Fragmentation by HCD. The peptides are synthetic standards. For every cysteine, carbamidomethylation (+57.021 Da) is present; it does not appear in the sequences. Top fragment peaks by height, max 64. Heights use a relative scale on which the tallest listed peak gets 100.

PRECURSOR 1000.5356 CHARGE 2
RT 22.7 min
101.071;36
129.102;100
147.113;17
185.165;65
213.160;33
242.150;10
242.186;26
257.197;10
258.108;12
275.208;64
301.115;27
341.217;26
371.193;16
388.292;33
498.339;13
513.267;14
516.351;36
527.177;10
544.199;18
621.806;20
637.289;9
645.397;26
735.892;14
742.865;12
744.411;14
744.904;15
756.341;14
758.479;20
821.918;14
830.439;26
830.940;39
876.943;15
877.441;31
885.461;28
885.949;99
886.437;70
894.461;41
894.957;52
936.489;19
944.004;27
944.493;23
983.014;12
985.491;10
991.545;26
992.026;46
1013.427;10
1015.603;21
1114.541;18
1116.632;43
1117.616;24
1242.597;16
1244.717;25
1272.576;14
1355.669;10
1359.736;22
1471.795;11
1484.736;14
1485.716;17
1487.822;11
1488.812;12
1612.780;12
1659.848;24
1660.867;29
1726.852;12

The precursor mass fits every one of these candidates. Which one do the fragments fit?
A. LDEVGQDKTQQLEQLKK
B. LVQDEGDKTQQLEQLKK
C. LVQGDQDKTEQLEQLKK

Best fit: C
Per candidate, the matched b and y ions number 14 for A, 19 for B and 27 for C.

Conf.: near certain, 99%
Identified fragments:
mz,ion
147.11,y1
275.21,y2
388.29,y3
516.35,y4
645.40,y5
758.48,y6
1116.63,y9
1244.72,y10
1359.74,y11
1487.82,y12
744.41,y12²⁺
1659.85,y14
830.44,y14²⁺
894.46,y15²⁺
944.00,y16²⁺
213.16,b2
341.22,b3
513.27,b5
756.34,b7
985.49,b9
1114.54,b10
1242.60,b11
621.81,b11²⁺
1355.67,b12
1484.74,b13
742.87,b13²⁺
1612.78,b14
129.10,y1-H2O
257.20,y2-H2O
498.34,y4-H2O
735.89,y12-NH3²⁺
821.92,y14-NH3²⁺
885.46,y15-H2O²⁺
885.95,y15-NH3²⁺
185.17,a2
991.55,p-H2O²⁺
992.03,p-NH3²⁺
242.15,internal QL
242.19,internal LK
258.11,internal EQ
301.12,internal QGD
371.19,internal EQL
101.07,immonium Q
830.94,y14²⁺ 13C
894.96,y15²⁺ 13C